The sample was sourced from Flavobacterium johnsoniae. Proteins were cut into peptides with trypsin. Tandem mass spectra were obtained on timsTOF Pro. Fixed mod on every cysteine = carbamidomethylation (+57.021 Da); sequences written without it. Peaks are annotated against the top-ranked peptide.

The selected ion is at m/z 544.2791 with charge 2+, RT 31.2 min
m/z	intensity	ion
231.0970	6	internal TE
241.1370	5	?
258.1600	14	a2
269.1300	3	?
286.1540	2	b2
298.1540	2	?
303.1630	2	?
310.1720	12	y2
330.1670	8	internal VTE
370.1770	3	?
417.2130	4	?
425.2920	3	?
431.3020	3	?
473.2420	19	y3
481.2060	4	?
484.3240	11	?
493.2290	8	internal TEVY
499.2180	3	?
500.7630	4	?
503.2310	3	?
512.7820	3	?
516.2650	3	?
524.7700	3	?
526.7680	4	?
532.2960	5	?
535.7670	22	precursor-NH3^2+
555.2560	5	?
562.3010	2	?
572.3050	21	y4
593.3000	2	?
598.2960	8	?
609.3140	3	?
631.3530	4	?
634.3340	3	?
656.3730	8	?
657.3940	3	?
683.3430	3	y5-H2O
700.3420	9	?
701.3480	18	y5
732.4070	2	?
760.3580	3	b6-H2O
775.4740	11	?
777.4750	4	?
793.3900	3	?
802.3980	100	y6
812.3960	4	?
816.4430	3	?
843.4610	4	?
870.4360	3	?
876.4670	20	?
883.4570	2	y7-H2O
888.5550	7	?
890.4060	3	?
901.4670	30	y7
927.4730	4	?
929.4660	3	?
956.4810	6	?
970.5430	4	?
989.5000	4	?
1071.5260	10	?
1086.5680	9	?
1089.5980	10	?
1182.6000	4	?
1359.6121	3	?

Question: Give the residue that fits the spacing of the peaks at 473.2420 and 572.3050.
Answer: The residue mass of valine (V) is 99.0684, which matches the gap of 99.0630.

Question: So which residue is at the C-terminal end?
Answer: K, lysine.

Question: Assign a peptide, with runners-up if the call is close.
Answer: {"WVTEVYYK": 0.99}

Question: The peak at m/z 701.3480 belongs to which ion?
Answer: The m/z 701.3480 peak is y5, meaning the last 5 residues (EVYYK), charge 1+.

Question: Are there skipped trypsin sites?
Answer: No missed sites.

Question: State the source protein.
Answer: TonB-dependent receptor (BKM63_01960, A0A1J7CWM2), residues 616 to 623; number of other genes with the same peptide: 1.

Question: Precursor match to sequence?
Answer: The calculated value is m/z 544.2766, and the resulting error is +4.6 ppm.